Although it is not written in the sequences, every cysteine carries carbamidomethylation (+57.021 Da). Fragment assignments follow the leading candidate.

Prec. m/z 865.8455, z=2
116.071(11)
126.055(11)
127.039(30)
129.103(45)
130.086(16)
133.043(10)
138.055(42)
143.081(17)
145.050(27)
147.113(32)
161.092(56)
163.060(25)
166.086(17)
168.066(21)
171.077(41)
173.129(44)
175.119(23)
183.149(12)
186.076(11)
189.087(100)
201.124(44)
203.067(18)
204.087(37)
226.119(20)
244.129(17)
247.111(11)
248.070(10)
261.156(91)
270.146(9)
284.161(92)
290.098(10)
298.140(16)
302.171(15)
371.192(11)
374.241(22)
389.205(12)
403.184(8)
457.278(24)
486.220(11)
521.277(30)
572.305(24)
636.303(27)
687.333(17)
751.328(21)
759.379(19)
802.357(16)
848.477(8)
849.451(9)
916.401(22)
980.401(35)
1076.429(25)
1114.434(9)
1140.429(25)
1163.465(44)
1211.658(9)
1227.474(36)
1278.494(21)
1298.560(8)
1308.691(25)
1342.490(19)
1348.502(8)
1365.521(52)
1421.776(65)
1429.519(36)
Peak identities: 147.113 y1+; 261.156 y2+; 374.241 y3+; 521.277 y4+; 636.303 y5+; 751.328 y6+; 980.401 y8+; 1140.429 y9+; 1227.474 y10+; 1342.490 y11+; 1429.519 y12+; 189.087 b2+; 302.171 b3+; 389.205 b4+; 129.103 y1-H2O+; 130.086 y1-NH3+; 244.129 y2-NH3+; 457.278 y4-CH4SO+; 572.305 y5-CH4SO+; 687.333 y6-CH4SO+; 802.357 y7-CH4SO+; 916.401 y8-CH4SO+; 1076.429 y9-CH4SO+; 1163.465 y10-CH4SO+; 1278.494 y11-CH4SO+; 1365.521 y12-CH4SO+; 171.077 b2-H2O+; 284.161 b3-H2O+; 371.192 b4-H2O+; 486.220 b5-H2O+; 161.092 a2+; 173.129 int(SL-CO); 201.124 int(SL); 203.067 int(SD); 248.070 int(SC); 290.098 int(SDS); 403.184 int(SLSD); 133.043 immonium C(cam)
Likeliest peptide: TSLSDSCNDDDM[+15.9949]INK (secure, 99%)
PTMs: oxidation on M12
Mass error: -0.4 ppm
Intensity explained: 70%
Cleavages seen: 12 of 14

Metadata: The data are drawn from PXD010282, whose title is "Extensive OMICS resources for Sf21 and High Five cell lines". The study's record names Spodoptera frugiperda and Trichoplusia ni. Experimental condition: strain: Sf21; material: cells; extract: tryptic peptides, high pH reversed-phase prefractionated; method: MaxQuant Andromeda peak list, HCD FTMS. Proteins were proteolysed with trypsin. The peak lists were processed by MaxQuant, which moves fragments of known charge to their 1+ m/z.